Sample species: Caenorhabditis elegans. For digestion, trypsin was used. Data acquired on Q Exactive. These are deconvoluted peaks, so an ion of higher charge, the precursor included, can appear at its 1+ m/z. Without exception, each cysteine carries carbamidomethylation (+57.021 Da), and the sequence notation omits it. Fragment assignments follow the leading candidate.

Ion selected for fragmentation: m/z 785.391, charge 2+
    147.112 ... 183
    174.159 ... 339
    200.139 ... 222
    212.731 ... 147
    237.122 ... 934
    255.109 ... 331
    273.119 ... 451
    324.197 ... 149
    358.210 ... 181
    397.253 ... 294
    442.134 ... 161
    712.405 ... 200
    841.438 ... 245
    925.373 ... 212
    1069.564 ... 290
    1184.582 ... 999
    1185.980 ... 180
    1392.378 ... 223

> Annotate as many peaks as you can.
147.11 -> y1; 397.25 -> y3; 712.41 -> y6; 841.44 -> y7; 1069.56 -> y9; 1184.58 -> y10; 273.12 -> b3; 255.11 -> b3-H2O

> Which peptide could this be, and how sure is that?
GTNIDDIEDSIHIK, probability 99%

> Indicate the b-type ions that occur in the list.
b3.

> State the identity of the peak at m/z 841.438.
Ion y7 is the peak at m/z 841.438: the last 7 residues (EDSIHIK), charge 1+.

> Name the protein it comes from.
Ribosome biogenesis protein NOP53 (Y39B6A.33, Q9NEU5), residues 23 to 36.